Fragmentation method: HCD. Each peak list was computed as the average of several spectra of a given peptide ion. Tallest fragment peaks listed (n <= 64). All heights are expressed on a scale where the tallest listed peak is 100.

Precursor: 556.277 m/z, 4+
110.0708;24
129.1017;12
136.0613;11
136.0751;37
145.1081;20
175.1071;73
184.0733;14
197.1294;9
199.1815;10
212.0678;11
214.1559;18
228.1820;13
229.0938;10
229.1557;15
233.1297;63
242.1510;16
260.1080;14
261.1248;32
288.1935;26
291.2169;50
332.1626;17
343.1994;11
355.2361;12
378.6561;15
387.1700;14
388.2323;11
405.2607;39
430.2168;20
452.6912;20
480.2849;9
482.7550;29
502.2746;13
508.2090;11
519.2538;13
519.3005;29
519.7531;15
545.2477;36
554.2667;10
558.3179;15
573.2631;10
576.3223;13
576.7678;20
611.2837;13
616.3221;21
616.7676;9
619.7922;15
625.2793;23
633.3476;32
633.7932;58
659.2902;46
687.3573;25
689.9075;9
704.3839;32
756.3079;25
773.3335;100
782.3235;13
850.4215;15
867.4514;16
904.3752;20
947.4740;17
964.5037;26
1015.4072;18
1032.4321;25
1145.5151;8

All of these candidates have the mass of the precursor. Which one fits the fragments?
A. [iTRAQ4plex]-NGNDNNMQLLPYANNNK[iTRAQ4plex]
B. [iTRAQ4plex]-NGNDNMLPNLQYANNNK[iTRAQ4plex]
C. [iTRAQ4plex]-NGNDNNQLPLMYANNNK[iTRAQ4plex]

Pick A, [iTRAQ4plex]-NGNDNNMQLLPYANNNK[iTRAQ4plex]. In terms of matched b and y ions, the counts are 15 for A, 9 for B and 10 for C.

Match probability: 99%
Ions assigned: 136.0751 is immonium Y; 145.1081 is cleaved tag; 214.1559 is int(QL-CO); 229.0938 is int(NN); 233.1297 is int(PY-CO); 242.1510 is int(QL); 260.1080 is int(MQ); 261.1248 is int(PY); 291.2169 is y1; 332.1626 is int(PYA); 355.2361 is int(QLL); 388.2323 is y2-NH3; 405.2607 is y2; 430.2168 is b3; 482.7550 is y7(2+); 502.2746 is y3-NH3; 519.3005 is y3; 545.2477 is b4; 616.3221 is y4-NH3; 633.3476 is y4; 659.2902 is b5; 687.3573 is y5-NH3; 704.3839 is y5; 756.3079 is b6-NH3; 773.3335 is b6; 850.4215 is y6-NH3; 867.4514 is y6; 904.3752 is b7; 947.4740 is y7-NH3; 964.5037 is y7; 1015.4072 is b8-NH3; 1032.4321 is b8; 1145.5151 is b9